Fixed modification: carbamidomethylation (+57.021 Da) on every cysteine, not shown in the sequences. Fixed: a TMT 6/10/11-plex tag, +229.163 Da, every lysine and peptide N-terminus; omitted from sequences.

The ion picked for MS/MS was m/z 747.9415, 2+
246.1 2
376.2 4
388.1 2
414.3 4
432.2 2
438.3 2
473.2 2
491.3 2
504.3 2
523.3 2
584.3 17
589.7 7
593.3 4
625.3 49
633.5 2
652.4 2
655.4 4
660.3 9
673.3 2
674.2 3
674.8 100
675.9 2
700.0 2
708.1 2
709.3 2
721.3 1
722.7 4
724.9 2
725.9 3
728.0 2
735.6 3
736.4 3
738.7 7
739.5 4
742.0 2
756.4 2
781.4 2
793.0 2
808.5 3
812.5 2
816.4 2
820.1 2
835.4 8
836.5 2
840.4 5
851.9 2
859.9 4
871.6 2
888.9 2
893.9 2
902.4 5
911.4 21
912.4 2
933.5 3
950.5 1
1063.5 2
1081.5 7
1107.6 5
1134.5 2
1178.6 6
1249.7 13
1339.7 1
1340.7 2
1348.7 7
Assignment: AIPDLTAPVAAVQ, 99%
Modifications: only the fixed ones; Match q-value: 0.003; Protein's organism: Homo sapiens; Precursor neutral mass: 1493.868 Da; Specificity: one end was not made by the enzyme; Order not fixed by the main ion series: A1-I2, P3-T6, P8-V9
Fragment assignments: {"246.1": "y2", "584.3": "y6", "655.4": "y7", "1081.5": "y11", "414.3": "b2", "840.4": "b6", "911.4": "b7", "1107.6": "b9", "1178.6": "b10", "1249.7": "b11", "1348.7": "b12", "912.4": "b7 iso1"}

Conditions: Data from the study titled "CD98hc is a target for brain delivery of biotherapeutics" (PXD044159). Sample organism: Homo sapiens. The study engineers an Fc-based transport vehicle binding CD98hc (SLC3A2) to carry antibodies across the blood-brain barrier, and characterises its kinetics and biodistribution in knock-in mice and cynomolgus monkeys. These runs are TMT-multiplexed proteomics of isolated brain vessels (capillaries), likely used to profile membrane transporter targets such as CD98hc at the blood-brain barrier. The runs are two TMT sets, each split into 8 high-pH fractions. Enzyme used for proteolysis: trypsin. MS2 spectra: CID, acquired on Orbitrap Fusion. Fragments were measured at unit resolution, so match them within 0.5 m/z.